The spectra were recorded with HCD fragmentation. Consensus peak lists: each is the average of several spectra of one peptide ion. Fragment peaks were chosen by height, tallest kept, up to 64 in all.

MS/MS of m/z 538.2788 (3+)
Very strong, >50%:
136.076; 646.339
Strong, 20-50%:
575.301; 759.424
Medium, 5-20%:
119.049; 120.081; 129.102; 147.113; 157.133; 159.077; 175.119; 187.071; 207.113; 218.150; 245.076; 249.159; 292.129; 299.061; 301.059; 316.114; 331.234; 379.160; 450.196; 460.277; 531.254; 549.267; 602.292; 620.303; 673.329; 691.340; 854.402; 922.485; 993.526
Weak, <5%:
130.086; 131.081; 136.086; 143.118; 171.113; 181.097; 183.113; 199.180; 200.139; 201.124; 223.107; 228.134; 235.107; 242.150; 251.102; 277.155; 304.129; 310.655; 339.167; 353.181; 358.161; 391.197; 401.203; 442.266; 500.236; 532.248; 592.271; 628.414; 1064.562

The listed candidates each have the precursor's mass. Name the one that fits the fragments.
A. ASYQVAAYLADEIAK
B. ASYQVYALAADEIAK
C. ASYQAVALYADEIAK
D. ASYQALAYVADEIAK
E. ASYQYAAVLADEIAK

A, that is, ASYQVAAYLADEIAK.

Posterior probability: 99%
Identified fragments: 147.113: y1, 218.150: y2, 331.234: y3, 460.277: y4, 575.301: y5, 646.339: y6, 759.424: y7, 922.485: y8, 993.526: y9, 1064.562: y10, 159.077: b2, 450.196: b4, 549.267: b5, 620.303: b6, 691.340: b7, 854.402: b8, 129.102: y1-H2O, 130.086: y1-NH3, 200.139: y2-H2O, 201.124: y2-NH3, 442.266: y4-H2O, 304.129: b3-H2O, 531.254: b5-H2O, 602.292: b6-H2O, 673.329: b7-H2O, 131.081: a2, 143.118: int. VA-CO, 171.113: int. VA, 187.071: int. AD, 207.113: int. AY-CO, 223.107: int. SY-CO, 228.134: int. QV, 235.107: int. AY, 242.150: int. VAA, 245.076: int. DE, 249.159: int. YL-CO, 251.102: int. SY, 277.155: int. YL, 292.129: int. YQ, 316.114: int. ADE, 358.161: int. DEI, 379.160: int. SYQ, 391.197: int. YQV, 136.076: imm(Y)